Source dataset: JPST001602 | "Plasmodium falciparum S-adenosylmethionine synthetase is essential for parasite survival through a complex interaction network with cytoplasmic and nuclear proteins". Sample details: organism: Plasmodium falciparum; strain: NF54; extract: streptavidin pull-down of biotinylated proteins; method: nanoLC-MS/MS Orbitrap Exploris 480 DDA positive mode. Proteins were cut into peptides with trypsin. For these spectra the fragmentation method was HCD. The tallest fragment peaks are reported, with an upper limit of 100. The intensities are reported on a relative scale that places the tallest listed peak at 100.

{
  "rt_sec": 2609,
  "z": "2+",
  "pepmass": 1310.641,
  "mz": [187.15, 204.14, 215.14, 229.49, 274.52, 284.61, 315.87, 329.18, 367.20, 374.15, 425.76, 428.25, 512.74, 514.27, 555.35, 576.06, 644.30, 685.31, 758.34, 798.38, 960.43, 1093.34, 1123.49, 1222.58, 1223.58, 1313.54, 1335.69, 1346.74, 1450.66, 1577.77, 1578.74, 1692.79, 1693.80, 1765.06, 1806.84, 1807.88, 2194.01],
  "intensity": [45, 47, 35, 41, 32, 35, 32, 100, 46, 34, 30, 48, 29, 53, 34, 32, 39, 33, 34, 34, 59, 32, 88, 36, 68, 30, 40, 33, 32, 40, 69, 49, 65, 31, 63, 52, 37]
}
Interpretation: TINVC(cam)NILDGANIVYTTDEFYGK
Confidence in the match: confident, 99%
Competing matches: nothing close
Cleavages seen: 12 of 22 | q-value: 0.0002 | Order not shown by the fragments: T1-I2, C5-L8, G10-I13, D18-E19, G22-K23
Peaks accounted for: {"y2 +GK": 204.14, "y3 +Y": 367.20, "y4 +F": 514.27, "y6 +DE": 758.34, "y8 +TT": 960.43, "y9 +Y": 1123.49, "y10 +V": 1222.58, "y14": 1577.77, "y15 +D": 1692.79, "b2 +TI": 215.14, "b3 +N": 329.18, "b4 +V": 428.25, "b6-NH3": 685.31, "b7-NH3": 798.38, "a2": 187.15, "y15 iso1": 1693.80}